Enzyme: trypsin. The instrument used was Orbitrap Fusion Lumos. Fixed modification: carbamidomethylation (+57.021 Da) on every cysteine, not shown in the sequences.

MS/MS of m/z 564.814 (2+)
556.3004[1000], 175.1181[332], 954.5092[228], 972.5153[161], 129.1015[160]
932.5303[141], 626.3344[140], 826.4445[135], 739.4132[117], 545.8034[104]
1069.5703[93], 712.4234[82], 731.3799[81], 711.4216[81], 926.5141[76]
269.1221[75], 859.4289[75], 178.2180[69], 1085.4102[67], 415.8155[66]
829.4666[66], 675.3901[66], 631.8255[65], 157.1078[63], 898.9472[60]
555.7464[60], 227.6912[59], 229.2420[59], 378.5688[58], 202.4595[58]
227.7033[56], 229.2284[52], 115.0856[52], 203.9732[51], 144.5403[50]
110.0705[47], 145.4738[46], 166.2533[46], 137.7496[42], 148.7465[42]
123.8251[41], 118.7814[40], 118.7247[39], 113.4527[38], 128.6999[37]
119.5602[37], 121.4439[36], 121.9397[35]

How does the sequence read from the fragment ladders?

With a charge of 2+, the precursor at m/z 564.814 amounts to 1127.613 Da as a neutral molecule.

y series, reading in from the C-terminus, initial value water plus a proton (19.018):
y1 175.1181: +156.1003 = R
y? 731.3799: +556.2618 = a stretch that the mass alone does not identify
y? 859.4289: +128.0490 = Q
y? 972.5153: +113.0864 = L/I
Step from the final y ion to the whole peptide (MH+): 156.11 = R

From a start of one proton (1.007), the b ions read from the N-terminal end:
b? 626.3344: +625.3271 = a stretch that the mass alone does not identify
b? 739.4132: +113.0788 = L/I
b? 826.4445: +87.0313 = S
b? 954.5092: +128.0647 = Q
Difference between MH+ less water and the last b ion: 156.10 = R

Between the cleavages of b 626.3344 and y 731.3799, by the precursor mass: 228.09 = possibly M + P, or N + N

Partial sequence: RLQ[gap 228.09]LSQR. L is written for L/I.

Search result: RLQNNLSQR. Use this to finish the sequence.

NN accounts for the 228.09 gap (calc. 228.086).
The peptide's calculated mass is 1127.616 Da.

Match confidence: 99%
Peak identities: 556.3004 = p-NH3++, 175.1181 = y1, 954.5092 = b8, 972.5153 = y8, 626.3344 = b5, 826.4445 = b7, 739.4132 = b6, 731.3799 = y6, 711.4216 = a6, 926.5141 = a8, 859.4289 = y7, 157.1078 = y1-H2O